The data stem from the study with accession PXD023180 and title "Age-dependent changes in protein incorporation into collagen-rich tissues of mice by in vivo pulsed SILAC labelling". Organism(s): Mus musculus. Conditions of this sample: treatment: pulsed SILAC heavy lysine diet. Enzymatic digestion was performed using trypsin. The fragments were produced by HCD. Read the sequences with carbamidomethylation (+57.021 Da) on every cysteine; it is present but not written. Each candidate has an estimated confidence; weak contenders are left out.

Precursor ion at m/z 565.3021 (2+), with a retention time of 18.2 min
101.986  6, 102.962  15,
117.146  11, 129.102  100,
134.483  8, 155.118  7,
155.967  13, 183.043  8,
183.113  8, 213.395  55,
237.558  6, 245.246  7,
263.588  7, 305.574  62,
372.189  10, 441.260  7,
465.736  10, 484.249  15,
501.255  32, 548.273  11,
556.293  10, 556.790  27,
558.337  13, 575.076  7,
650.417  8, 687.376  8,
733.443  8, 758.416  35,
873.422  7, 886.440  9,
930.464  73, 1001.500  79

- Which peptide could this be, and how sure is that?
  KAGDAESRAPK
Posterior probability: 99%
Next best: -

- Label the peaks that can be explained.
  129.102 y1-H2O | 183.113 b2-NH3 | 372.189 b4 | 465.736 y9++ | 501.255 y10++ | 556.293 parent-H2O++ | 556.790 parent-NH3++ | 558.337 y5 | 687.376 y6 | 758.416 y7 | 886.440 b9 | 930.464 y9 | 1001.500 y10

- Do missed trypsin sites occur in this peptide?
  2, C-terminal to K1 and R8.

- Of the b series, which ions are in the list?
  b4 and b9.

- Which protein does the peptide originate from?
  Integrin-binding sialoprotein (Ibsp, Q61711), residues 141 to 151.

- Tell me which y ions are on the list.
  y5, y6, y7, y9 and y10.